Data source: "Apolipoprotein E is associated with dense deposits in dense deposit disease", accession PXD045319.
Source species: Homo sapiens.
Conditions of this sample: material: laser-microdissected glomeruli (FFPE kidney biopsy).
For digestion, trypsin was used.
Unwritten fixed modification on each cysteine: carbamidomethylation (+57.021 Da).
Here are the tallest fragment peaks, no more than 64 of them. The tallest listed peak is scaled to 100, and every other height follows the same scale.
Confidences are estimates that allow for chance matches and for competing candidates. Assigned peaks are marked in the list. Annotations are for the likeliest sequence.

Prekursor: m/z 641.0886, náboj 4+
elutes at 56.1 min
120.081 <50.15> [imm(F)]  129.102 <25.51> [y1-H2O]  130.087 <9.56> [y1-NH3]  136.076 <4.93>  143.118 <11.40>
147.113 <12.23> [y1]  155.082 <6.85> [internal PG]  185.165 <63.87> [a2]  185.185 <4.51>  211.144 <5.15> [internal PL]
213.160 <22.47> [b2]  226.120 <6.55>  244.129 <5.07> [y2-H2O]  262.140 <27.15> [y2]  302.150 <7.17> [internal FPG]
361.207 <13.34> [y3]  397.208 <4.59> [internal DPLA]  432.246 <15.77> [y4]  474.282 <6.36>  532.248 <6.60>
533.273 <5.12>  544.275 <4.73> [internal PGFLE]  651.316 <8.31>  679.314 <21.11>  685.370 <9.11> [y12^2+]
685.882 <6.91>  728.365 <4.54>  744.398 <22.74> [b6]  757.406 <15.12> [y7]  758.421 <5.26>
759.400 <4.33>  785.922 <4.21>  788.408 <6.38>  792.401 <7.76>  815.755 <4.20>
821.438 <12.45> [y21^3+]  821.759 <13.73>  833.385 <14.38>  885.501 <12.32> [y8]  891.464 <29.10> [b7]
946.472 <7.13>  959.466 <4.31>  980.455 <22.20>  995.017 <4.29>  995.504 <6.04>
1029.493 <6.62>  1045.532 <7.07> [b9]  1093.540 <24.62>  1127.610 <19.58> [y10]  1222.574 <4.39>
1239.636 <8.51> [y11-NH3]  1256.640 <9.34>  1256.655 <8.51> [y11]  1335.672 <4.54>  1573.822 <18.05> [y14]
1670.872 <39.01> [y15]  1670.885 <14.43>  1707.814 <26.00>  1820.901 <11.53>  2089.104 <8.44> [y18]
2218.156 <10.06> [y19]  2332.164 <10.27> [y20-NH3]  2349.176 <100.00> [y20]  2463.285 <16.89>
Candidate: VLMEK[Methyl]EFPGFLENQKDPLAVDK (moderate, 65%) / VLMEKE[Methyl]FPGFLENQKDPLAVDK (very weak, 20%)
The site of the modification is ambiguous.